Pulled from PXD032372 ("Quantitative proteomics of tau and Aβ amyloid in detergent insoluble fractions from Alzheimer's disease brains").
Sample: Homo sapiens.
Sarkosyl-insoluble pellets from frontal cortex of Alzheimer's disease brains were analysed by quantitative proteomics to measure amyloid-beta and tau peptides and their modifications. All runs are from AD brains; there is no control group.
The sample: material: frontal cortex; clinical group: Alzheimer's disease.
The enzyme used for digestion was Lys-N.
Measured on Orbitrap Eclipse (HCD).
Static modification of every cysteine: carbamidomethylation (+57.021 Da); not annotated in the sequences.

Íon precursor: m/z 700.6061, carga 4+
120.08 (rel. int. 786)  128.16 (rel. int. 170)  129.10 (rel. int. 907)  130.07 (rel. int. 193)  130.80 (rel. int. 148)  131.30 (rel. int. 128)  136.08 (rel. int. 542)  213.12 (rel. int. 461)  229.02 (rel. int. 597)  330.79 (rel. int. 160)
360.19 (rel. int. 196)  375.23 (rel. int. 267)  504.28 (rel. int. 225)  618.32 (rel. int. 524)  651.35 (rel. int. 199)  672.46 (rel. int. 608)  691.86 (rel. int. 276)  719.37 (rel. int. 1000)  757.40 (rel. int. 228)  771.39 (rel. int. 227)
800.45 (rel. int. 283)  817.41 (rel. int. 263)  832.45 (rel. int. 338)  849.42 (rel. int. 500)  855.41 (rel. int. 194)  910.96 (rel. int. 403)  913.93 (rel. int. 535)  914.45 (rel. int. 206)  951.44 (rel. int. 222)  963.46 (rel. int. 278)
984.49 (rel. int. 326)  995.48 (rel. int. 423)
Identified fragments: y3 at 375.23; y4 at 504.28; y5 at 618.32; y6 at 719.37; y6^2 at 360.19; y7 at 832.45; b7 at 800.45; b15^2 at 910.96; b16^2 at 984.49; Imm-F at 120.08; Imm-Y at 136.08
First choice: KEKETLAVNYEKEEEFLTNELSR, probability 0.90
Chemical formula: C122H195N31O44; Calculated mass: 2798.3974 Da; Precursor mass error: -0.8 ppm; Share of listed intensity explained: 41%; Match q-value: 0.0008; From protein: Coiled-coil domain-containing protein 6 (CCDC6, Q16204); Protein positions: 125-147; Taxon: Homo sapiens; Order taken from the database: K1-A7, V8-E15, L21-R23